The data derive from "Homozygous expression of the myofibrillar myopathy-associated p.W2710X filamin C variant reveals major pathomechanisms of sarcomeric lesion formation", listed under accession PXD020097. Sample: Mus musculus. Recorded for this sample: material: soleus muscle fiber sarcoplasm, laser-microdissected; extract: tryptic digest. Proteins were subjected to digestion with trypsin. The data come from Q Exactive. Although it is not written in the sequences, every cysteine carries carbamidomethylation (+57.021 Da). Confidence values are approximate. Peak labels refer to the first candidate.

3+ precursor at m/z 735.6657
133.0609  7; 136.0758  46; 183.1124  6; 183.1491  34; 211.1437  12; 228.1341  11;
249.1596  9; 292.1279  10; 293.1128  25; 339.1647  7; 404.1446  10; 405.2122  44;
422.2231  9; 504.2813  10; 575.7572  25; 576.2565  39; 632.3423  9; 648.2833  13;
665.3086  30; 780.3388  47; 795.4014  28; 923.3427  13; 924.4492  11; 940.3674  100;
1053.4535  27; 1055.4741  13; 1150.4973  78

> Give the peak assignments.
- 422.2231: y4
- 665.3086: y6
- 780.3388: y7
- 940.3674: y8
- 1053.4535: y9
- 1150.4973: y10
- 575.7572: y10²⁺
- 405.2122: b3
- 504.2813: b4
- 632.3423: b5
- 795.4014: b6
- 924.4492: b7
- 1055.4741: b8
- 648.2833: y6-NH3
- 923.3427: y8-NH3
- 249.1596: a2
- 183.1491: PL-CO internal
- 211.1437: PL internal
- 228.1341: QV internal
- 292.1279: YQ internal
- 293.1128: YE internal
- 136.0758: imm. Y

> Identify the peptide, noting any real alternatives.
LYQVQYEMPLCDQDSTSK
Certainty: high
Other candidates: n/a

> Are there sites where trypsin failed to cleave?
Zero missed sites.